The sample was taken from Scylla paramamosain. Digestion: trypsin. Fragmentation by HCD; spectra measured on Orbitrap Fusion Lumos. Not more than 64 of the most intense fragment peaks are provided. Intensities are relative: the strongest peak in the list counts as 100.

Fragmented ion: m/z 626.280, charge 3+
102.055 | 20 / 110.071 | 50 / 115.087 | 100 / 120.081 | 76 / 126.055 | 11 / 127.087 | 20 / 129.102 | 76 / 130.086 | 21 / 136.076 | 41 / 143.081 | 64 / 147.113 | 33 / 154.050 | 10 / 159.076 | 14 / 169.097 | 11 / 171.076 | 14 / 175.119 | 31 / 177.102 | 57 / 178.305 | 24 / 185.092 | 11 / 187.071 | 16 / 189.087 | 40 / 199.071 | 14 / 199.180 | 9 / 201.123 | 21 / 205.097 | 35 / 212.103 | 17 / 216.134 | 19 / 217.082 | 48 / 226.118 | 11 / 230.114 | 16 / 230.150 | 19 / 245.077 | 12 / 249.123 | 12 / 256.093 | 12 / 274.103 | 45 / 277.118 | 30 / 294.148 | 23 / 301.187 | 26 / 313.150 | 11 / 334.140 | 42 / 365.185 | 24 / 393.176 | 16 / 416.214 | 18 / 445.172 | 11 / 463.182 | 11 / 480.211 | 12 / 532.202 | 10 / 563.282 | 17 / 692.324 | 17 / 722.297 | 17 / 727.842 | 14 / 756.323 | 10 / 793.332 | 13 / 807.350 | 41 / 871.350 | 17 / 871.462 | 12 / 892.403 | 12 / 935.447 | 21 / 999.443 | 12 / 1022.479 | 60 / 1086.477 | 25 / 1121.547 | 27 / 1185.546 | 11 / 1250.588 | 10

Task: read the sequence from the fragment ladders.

The precursor, m/z 626.280 with charge state 3+, has neutral mass 1875.818 Da.

y ladder, starting at 19.018 for water plus a proton, read from the C-terminus:
y1 147.113: +128.095 = K
y2 294.148: +147.035 = M(+15.99)
y3 365.185: +71.037 = A
y4 480.211: +115.026 = D
y6 756.323: +276.112 = a gap consistent with E + F
y7 871.350: +115.027 = D
y8 999.443: +128.093 = K
y9 1086.477: +87.034 = S
y10 1185.546: +99.069 = V
Subtracting the last y ion from MH+: 691.28 = a stretch that the mass alone does not identify

b ladder as read from the N-terminus, with a proton (1.007) as the base:
b2 143.081: +142.074 = tentatively A + A
b3 230.114: +87.033 = S

Given the precursor mass, the b ion at 230.114 and the y ion at 1185.546 break bonds that are 462.17 apart: a stretch that the mass alone does not identify

These singly charged ions give only part of the sequence: [142.074 Da]S[462.17 Da]VSKD[276.112 Da]DAM[Oxidation]K.

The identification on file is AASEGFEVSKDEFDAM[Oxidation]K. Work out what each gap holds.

AA accounts for the 142.074 gap (calc. 142.074).
EGFE accounts for the 462.17 gap (calc. 462.175).
EF accounts for the 276.112 gap (calc. 276.111).
The peptide's calculated mass is 1875.820 Da.

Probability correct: 0.99
Interpreted peaks: 147.113 (y1) | 294.148 (y2) | 365.185 (y3) | 480.211 (y4) | 756.323 (y6) | 871.350 (y7) | 999.443 (y8) | 1086.477 (y9) | 1185.546 (y10) | 143.081 (b2) | 230.114 (b3) | 129.102 (y1-H2O) | 130.086 (y1-NH3) | 230.150 (y2-CH4SO) | 277.118 (y2-NH3) | 301.187 (y3-CH4SO) | 416.214 (y4-CH4SO) | 463.182 (y4-NH3) | 563.282 (y5-CH4SO) | 692.324 (y6-CH4SO) | 807.350 (y7-CH4SO) | 935.447 (y8-CH4SO) | 1022.479 (y9-CH4SO) | 1121.547 (y10-CH4SO) | 1250.588 (y11-CH4SO) | 212.103 (b3-H2O) | 115.087 (a2) | 256.093 (internal-SEG-H2O) | 274.103 (internal-SEG) | 334.140 (internal-EGF) | 102.055 (Imm-E) | 120.081 (Imm-F)